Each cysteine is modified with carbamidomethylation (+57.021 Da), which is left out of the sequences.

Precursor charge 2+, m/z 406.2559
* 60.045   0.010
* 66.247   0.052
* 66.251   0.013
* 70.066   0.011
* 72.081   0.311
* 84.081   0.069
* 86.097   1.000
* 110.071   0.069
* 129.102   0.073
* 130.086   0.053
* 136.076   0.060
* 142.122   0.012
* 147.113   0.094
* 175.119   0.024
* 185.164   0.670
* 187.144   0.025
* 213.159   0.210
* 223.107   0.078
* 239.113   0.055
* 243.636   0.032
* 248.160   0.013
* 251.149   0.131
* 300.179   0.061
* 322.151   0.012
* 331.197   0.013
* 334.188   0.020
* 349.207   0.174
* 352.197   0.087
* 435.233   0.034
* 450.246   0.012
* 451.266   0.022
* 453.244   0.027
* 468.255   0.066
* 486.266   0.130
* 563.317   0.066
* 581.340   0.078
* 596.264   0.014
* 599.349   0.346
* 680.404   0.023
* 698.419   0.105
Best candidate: LVLHTTK
Assignment confidence: near certain, 99%
Formula: C37H66N10O10
Explained intensity: 90%
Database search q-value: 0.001
From protein: Scinderin (Scin, Q60604)
Neutral mass: 810.497 Da
Cleavage: one end was not made by the enzyme
Order taken from the database: none
Assigned peaks: 147.11 = y1 +K, 248.16 = y2 +T, 349.21 = y3 +T, 486.27 = y4 +H, 243.64 = y4++, 599.35 = y5 +L, 300.18 = y5++, 698.42 = y6 +V, 213.16 = b2 +LV, 129.10 = y1-H2O, 130.09 = y1-NH3, 331.20 = y3-H2O, 468.26 = y4-H2O, 581.34 = y5-H2O, 680.40 = y6-H2O, 185.16 = a2, 239.11 = internal HT, 251.15 = internal LH, 334.19 = internal LHT-H2O, 352.20 = internal LHT, 451.27 = internal VLHT, 453.24 = internal LHTT, 72.08 = imm(V), 84.08 = imm(K-NH3), 86.10 = imm(L/I), 110.07 = imm(H)

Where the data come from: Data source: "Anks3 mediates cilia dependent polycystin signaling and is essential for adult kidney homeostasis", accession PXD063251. The sample was obtained from Mus musculus. Enzymatic digestion was performed using trypsin. MS instrument: Q Exactive Plus.